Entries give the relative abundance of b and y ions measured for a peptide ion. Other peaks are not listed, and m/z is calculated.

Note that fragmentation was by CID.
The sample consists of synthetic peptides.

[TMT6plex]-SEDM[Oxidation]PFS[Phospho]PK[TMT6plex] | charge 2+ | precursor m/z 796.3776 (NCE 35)
"317.202","2" b(1)
"376.276","6" y(1)
"446.245","4" b(2)
"473.328","100" y(2)
"561.272","48" b(3)
"638.280","2" y(8)(2+)
"640.327","4" y(3)
"708.307","13" b(4)
"787.395","14" y(4)
"884.448","10" y(5)
"952.428","6" b(6)
"1031.483","11" y(6)
"1146.510","2" y(7)

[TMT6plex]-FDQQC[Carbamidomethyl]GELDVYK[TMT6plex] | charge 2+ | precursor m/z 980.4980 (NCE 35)
"376.276","24" y(1)
"377.239","6" b(1)
"492.266","39" b(2)
"498.284","4" y(6)(2+)
"526.795","2" y(7)(2+)
"539.339","14" y(2)
"606.810","8" y(8)(2+)
"620.324","8" b(3)
"638.407","65" y(3)
"670.840","10" y(9)(2+)
"734.869","4" y(10)(2+)
"748.383","20" b(4)
"753.434","18" y(4)
"866.518","31" y(5)
"908.413","22" b(5)
"965.435","22" b(6)
"995.561","4" y(6)
"1052.583","41" y(7)
"1094.477","35" b(7)
"1207.562","10" b(8)
"1212.613","31" y(8)
"1322.588","100" b(9)
"1340.672","8" y(9)
"1421.657","24" b(10)
"1468.730","31" y(10)
"1583.757","16" y(11)
"1584.720","29" b(11)

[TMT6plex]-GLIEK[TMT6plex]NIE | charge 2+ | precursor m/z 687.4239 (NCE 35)
"287.192","9" b(1)
"400.276","19" b(2)
"500.334","21" b(5)(2+)
"513.360","16" b(3)
"544.332","5" y(7)(2+)
"557.355","83" b(6)(2+)
"613.897","100" b(7)(2+)
"642.402","26" b(4)
"732.445","27" y(4)
"861.488","21" y(5)
"974.572","17" y(6)
"999.660","1" b(5)
"1087.656","6" y(7)
"1113.703","2" b(6)

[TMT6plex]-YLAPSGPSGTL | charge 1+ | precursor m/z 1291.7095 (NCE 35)
"393.234","13" b(1)
"474.256","4" y(5)
"506.318","43" b(2)
"531.277","9" y(6)
"577.355","100" b(3)
"618.309","2" y(7)
"674.407","4" b(4)
"715.362","92" y(8)
"761.440","24" b(5)
"786.399","29" y(9)
"818.461","28" b(6)
"899.483","8" y(10)
"915.514","1" b(7)
"1002.546","17" b(8)
"1059.567","16" b(9)
"1160.615","42" b(10)

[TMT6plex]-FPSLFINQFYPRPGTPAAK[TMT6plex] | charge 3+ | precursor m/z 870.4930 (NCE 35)
"376.276","4" y(1)
"377.239","13" b(1)
"447.313","2" y(2)
"561.323","1" b(3)
"562.343","5" y(9)(2+)
"615.403","8" y(4)
"643.875","2" y(10)(2+)
"674.407","3" b(4)
"717.409","3" y(11)(2+)
"781.438","3" y(12)(2+)
"821.476","6" b(5)
"838.460","6" y(13)(2+)
"895.002","7" y(14)(2+)
"934.560","3" b(6)
"968.536","10" y(15)(2+)
"998.038","2" b(15)(2+)
"1025.078","4" y(16)(2+)
"1026.626","1" y(8)
"1048.603","2" b(7)
"1068.594","4" y(17)(2+)
"1082.083","2" b(17)(2+)
"1117.602","100" b(18)(2+)
"1123.678","6" y(9)
"1176.661","2" b(8)
"1286.742","2" y(10)
"1323.730","2" b(9)
"1433.810","1" y(11)
"1486.793","2" b(10)
"1675.912","2" y(13)

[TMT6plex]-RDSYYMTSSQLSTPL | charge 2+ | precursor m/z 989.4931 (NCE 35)
"330.202","4" y(3)
"501.298","13" b(2)
"530.318","9" y(5)
"658.377","43" y(6)
"724.838","39" b(10)(2+)
"751.394","4" b(4)
"781.380","65" b(11)(2+)
"824.896","70" b(12)(2+)
"875.419","100" b(13)(2+)
"914.457","43" b(5)
"923.946","17" b(14)(2+)
"933.489","22" y(9)
"1045.497","13" b(6)
"1146.545","4" b(7)
"1233.577","9" b(8)
"1448.668","4" b(10)
"1561.752","9" b(11)
"1648.784","4" b(12)
"1749.832","17" b(13)

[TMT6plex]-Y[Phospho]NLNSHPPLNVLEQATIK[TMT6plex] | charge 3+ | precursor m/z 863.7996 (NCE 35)
"331.226","1" y(4)(2+)
"376.276","21" y(1)
"459.777","1" y(6)(2+)
"473.200","3" b(1)
"489.360","8" y(2)
"516.319","1" y(7)(2+)
"519.734","2" b(6)(2+)
"565.853","1" y(8)(2+)
"568.260","2" b(7)(2+)
"587.243","4" b(2)
"590.407","14" y(3)
"616.787","2" b(8)(2+)
"661.445","12" y(4)
"673.329","7" b(9)(2+)
"679.416","1" y(10)(2+)
"700.327","6" b(3)
"727.943","3" y(11)(2+)
"730.350","13" b(10)(2+)
"776.469","100" y(12)(2+)
"779.884","16" b(11)(2+)
"789.503","19" y(5)
"814.370","18" b(4)
"836.427","38" b(12)(2+)
"844.998","19" y(13)(2+)
"888.514","3" y(14)(2+)
"900.948","11" b(13)(2+)
"901.402","15" b(5)
"918.546","10" y(6)
"945.536","2" y(15)(2+)
"964.977","14" b(14)(2+)
"1000.496","14" b(15)(2+)
"1002.078","5" y(16)(2+)
"1031.630","11" y(7)
"1038.461","25" b(6)
"1051.020","7" b(16)(2+)
"1059.099","2" y(17)(2+)
"1107.562","6" b(17)(2+)
"1130.698","4" y(8)
"1244.741","4" y(9)
"1345.650","1" b(9)
"1454.878","3" y(11)
"1551.931","3" y(12)

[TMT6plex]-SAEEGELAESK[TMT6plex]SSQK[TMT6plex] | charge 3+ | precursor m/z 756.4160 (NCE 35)
"317.202","11" b(1)
"376.276","22" y(1)
"388.239","10" b(2)
"504.334","10" y(2)
"517.282","31" b(3)
"518.332","20" y(5)(2+)
"561.848","100" y(6)(2+)
"591.366","22" y(3)
"626.369","23" y(7)(2+)
"646.325","32" b(4)
"661.888","15" y(8)(2+)
"678.398","39" y(4)
"703.346","12" b(5)
"718.430","59" y(9)(2+)
"782.951","8" y(10)(2+)
"795.425","34" b(11)(2+)
"811.462","60" y(11)(2+)
"832.389","48" b(6)
"838.941","19" b(12)(2+)
"875.983","43" y(12)(2+)
"882.457","12" b(13)(2+)
"940.504","19" y(13)(2+)
"945.473","21" b(7)
"946.486","43" b(14)(2+)
"976.023","40" y(14)(2+)
"1016.510","16" b(8)
"1035.656","6" y(5)
"1122.688","11" y(6)
"1145.552","22" b(9)
"1232.584","5" b(10)
"1251.731","6" y(7)
"1322.768","3" y(8)
"1435.852","2" y(9)

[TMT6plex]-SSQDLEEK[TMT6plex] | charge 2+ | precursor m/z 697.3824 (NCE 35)
"317.202","13" b(1)
"374.226","3" y(4)(2+)
"376.276","44" y(1)
"404.234","8" b(2)
"431.740","2" y(5)(2+)
"505.318","44" y(2)
"532.293","11" b(3)
"539.285","1" y(7)(2+)
"634.361","20" y(3)
"647.320","96" b(4)
"747.445","100" y(4)
"760.404","13" b(5)
"862.472","21" y(5)
"889.446","36" b(6)
"990.531","8" y(6)
"1018.489","35" b(7)
"1077.562","21" y(7)

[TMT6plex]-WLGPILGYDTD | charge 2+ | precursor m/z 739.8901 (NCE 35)
"235.092","7" y(2)
"350.119","15" y(3)
"416.250","10" b(1)
"513.183","8" y(4)
"529.334","27" b(2)
"570.204","47" y(5)
"586.355","8" b(3)
"683.408","90" b(4)
"796.492","97" b(5)
"893.425","8" y(8)
"909.576","100" b(6)
"950.447","29" y(9)
"966.597","20" b(7)
"1063.531","12" y(10)
"1129.661","54" b(8)
"1244.688","22" b(9)

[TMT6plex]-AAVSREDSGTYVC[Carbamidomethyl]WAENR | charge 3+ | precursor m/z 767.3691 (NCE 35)
"289.162","18" y(2)
"301.207","7" b(1)
"357.727","8" b(5)(2+)
"372.244","9" b(2)
"418.204","6" y(3)
"422.248","6" b(6)(2+)
"471.313","14" b(3)
"479.761","100" b(7)(2+)
"489.242","13" y(4)
"523.277","6" b(8)(2+)
"549.245","1" y(8)(2+)
"551.788","5" b(9)(2+)
"558.345","7" b(4)
"599.769","4" y(9)(2+)
"602.312","11" b(10)(2+)
"628.280","3" y(10)(2+)
"671.796","3" y(11)(2+)
"675.321","24" y(5)
"683.844","31" b(11)(2+)
"714.446","8" b(5)
"729.309","10" y(12)(2+)
"733.378","45" b(12)(2+)
"793.831","3" y(13)(2+)
"813.393","32" b(13)(2+)
"835.352","24" y(6)
"843.489","2" b(6)
"871.881","1" y(14)(2+)
"906.433","18" b(14)(2+)
"915.397","5" y(15)(2+)
"934.420","20" y(7)
"941.951","18" b(15)(2+)
"958.516","7" b(7)
"964.931","4" y(16)(2+)
"1000.450","21" y(17)(2+)
"1006.473","57" b(16)(2+)
"1045.548","2" b(8)
"1063.494","31" b(17)(2+)
"1097.483","8" y(8)
"1102.569","2" b(9)
"1198.531","3" y(9)
"1203.617","2" b(10)
"1255.552","5" y(10)
"1342.584","31" y(11)
"1366.680","2" b(11)
"1457.611","2" y(12)
"1465.748","3" b(12)
"1586.654","2" y(13)

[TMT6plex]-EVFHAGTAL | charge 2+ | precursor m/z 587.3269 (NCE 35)
"203.139","2" y(2)
"359.213","4" b(1)
"371.708","63" b(4)(2+)
"407.226","48" b(5)(2+)
"432.245","9" y(5)
"435.737","61" b(6)(2+)
"458.281","9" b(2)
"486.261","91" b(7)(2+)
"521.780","100" b(8)(2+)
"569.304","17" y(6)
"605.350","35" b(3)
"716.373","2" y(7)
"742.409","67" b(4)
"813.446","20" b(5)
"815.441","2" y(8)
"870.467","7" b(6)

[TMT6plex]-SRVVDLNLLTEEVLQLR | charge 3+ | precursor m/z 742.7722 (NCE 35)
"288.203","5" y(2)
"393.737","68" b(5)(2+)
"416.262","9" y(3)
"450.279","9" b(6)(2+)
"473.303","18" b(2)
"507.301","41" b(7)(2+)
"529.346","23" y(4)
"550.819","5" y(9)(2+)
"563.843","100" b(8)(2+)
"572.372","14" b(3)
"607.361","14" y(10)(2+)
"620.385","82" b(9)(2+)
"628.414","36" y(5)
"671.440","32" b(4)
"720.925","14" y(12)(2+)
"735.430","5" b(11)(2+)
"757.457","32" y(6)
"786.467","14" b(5)
"799.951","59" b(12)(2+)
"849.485","32" b(13)(2+)
"886.499","41" y(7)
"899.551","5" b(6)
"906.027","18" b(14)(2+)
"970.057","14" b(15)(2+)
"987.547","91" y(8)
"1013.594","18" b(7)
"1026.599","9" b(16)(2+)
"1100.631","27" y(9)
"1126.678","14" b(8)
"1213.715","5" y(10)
"1239.762","9" b(9)
"1327.758","5" y(11)
"1440.842","14" y(12)

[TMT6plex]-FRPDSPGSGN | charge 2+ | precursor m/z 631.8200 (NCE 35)
"277.114","2" y(3)
"334.136","1" y(4)
"377.239","3" b(1)
"416.729","100" b(5)(2+)
"431.188","43" y(5)
"465.256","3" b(6)(2+)
"493.766","4" b(7)(2+)
"518.221","35" y(6)
"533.340","7" b(2)
"537.282","9" b(8)(2+)
"565.793","19" b(9)(2+)
"730.300","4" y(8)
"745.419","67" b(4)
"832.451","59" b(5)
"886.401","2" y(9)
"986.526","2" b(7)
"1073.558","2" b(8)
"1130.579","2" b(9)